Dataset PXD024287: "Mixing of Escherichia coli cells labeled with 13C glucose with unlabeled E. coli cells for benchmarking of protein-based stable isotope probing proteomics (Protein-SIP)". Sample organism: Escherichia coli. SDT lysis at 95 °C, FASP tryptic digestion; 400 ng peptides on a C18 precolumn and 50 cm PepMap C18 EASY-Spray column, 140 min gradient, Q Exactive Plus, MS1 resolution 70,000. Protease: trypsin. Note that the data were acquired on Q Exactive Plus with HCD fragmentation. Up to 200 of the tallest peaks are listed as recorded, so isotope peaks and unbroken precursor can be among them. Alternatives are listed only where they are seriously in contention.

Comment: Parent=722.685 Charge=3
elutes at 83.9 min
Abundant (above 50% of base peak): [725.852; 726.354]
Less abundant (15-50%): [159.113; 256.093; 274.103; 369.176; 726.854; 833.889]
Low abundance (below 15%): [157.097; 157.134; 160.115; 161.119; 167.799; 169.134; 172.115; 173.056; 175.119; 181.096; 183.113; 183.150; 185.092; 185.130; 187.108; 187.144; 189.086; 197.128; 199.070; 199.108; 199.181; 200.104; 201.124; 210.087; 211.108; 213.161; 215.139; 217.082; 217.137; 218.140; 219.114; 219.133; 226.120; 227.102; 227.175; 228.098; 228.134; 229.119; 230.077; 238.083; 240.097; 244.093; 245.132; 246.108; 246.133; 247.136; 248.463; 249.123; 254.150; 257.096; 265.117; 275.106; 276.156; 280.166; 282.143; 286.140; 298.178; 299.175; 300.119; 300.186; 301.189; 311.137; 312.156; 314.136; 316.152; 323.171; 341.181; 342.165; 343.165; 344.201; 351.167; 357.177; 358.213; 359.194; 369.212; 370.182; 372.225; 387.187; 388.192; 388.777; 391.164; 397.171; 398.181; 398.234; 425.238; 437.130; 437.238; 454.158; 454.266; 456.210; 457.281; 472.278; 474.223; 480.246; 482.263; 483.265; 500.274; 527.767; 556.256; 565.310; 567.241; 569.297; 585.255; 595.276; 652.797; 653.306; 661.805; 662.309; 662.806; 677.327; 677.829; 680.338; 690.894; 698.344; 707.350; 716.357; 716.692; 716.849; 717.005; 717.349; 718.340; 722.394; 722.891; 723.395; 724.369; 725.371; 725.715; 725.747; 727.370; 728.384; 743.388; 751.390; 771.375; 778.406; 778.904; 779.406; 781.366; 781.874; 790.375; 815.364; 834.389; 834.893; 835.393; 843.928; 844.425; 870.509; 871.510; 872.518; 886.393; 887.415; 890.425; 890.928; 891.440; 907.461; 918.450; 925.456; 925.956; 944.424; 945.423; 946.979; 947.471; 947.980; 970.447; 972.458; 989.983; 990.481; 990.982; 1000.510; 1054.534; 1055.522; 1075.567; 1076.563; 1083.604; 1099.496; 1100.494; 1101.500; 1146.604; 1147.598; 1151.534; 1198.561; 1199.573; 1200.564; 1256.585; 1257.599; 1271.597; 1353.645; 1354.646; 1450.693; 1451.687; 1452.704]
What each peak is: y4 = 565.310; y5 +D = 680.338; y7 +QV = 907.461; y8 +F = 1054.534; y8 2+ = 527.767; y10 +SD = 1256.585; y11 +P = 1353.645; y11 2+ = 677.327; y12 +P = 1450.693; y12 2+ = 725.852; y13 2+ +E = 790.375; y14 2+ +S = 833.889; y15 2+ +I = 890.425; y16 2+ +L = 946.979; b2 +DG = 173.056; b3 +T = 274.103; b4 +L = 387.187; b5 +I = 500.274; y12-H2O 2+ = 716.849; y13-H2O 2+ = 781.366; b3-H2O = 256.093; b4-H2O = 369.176; b5-H2O = 482.263; b6-H2O = 569.297; b7-H2O = 698.344; a3 = 246.108; a4 = 359.194; a5 = 472.278; parent-NH3 3+ = 717.005; int. PS-CO = 157.097; int. IS-H2O = 183.113; int. PS = 185.092; int. TL-CO = 187.144; int. SE-CO = 189.086; int. TL-H2O = 197.128; int. SE-H2O = 199.070; int. EP-CO = 199.108; int. LI-CO = 199.181; int. IS = 201.124; int. TL = 215.139; int. SE = 217.082; int. EP = 227.102; int. LI = 227.175; int. QV = 228.134; int. PPS = 282.143; int. PSD = 300.119; int. SEP = 314.136; int. DFQ = 391.164; int. PPSD = 397.171; b3-H2O 13C = 257.096; b3 13C = 275.106; b4-H2O 13C = 370.182; b4 13C = 388.192; b5-H2O 13C = 483.265; y11 2+ 13C = 677.829; y12-H2O 2+ 13C = 717.349; y12 2+ 13C = 726.354; y12 2+ 13C2 = 726.854; y13-H2O 2+ 13C = 781.874; y14 2+ 13C = 834.389; y14 2+ 13C2 = 834.893; y14 2+ 13C3 = 835.393; y15 2+ 13C = 890.928; y10 13C = 1257.599; y11 13C = 1354.646; y12 13C = 1451.687
Top candidate: DGTLISEPPSDFQVDRFDK (confident)
Mods: none; Calculated monoisotopic mass: 2165.0277 Da; Intensity explained: 62%; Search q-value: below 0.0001; From protein: Histidine biosynthesis bifunctional protein HisB (hisB, Q9S5G5); Residues: 11-29; Taxon: Escherichia coli; Precursor neutral mass: 2165.033 Da; Order not fixed by the main ion series: D1-G2, S10-D11, Q13-V14, R16-K19